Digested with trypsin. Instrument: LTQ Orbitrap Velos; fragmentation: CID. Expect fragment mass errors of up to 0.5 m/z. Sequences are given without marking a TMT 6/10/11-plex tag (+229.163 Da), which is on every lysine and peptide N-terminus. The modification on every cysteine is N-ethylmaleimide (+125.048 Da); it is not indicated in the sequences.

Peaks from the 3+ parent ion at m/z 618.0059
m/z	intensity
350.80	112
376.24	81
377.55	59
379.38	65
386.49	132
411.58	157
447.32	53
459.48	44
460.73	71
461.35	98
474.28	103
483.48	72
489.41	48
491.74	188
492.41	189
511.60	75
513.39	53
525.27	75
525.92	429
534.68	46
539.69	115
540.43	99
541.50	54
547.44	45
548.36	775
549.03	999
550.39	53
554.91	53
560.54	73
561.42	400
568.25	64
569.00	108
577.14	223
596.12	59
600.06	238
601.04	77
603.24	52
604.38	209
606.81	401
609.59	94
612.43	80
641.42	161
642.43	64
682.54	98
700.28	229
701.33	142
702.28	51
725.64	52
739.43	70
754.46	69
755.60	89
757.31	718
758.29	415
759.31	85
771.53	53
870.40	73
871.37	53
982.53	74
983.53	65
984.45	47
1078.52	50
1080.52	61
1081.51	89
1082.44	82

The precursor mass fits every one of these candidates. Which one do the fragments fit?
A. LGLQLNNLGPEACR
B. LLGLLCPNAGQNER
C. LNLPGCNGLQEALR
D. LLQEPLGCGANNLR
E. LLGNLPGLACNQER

The answer is A. b and y ions matched to peaks: 14 for A, 4 for B, 2 for C, 1 for D and 3 for E.

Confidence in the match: confident
Peaks accounted for: 350.80 [y5 2+], 474.28 [y3], 491.74 [b7 2+], 513.39 [b3], 548.36 [b8 2+], 577.14 [b9 2+], 603.24 [y4], 641.42 [b4], 642.43 [b4 isotope], 700.28 [y5], 725.64 [b12 2+], 754.46 [b5], 755.60 [y13 2+], 757.31 [y6], 758.29 [y6 isotope], 870.40 [y7], 982.53 [b7], 1081.51 [y9-NH3]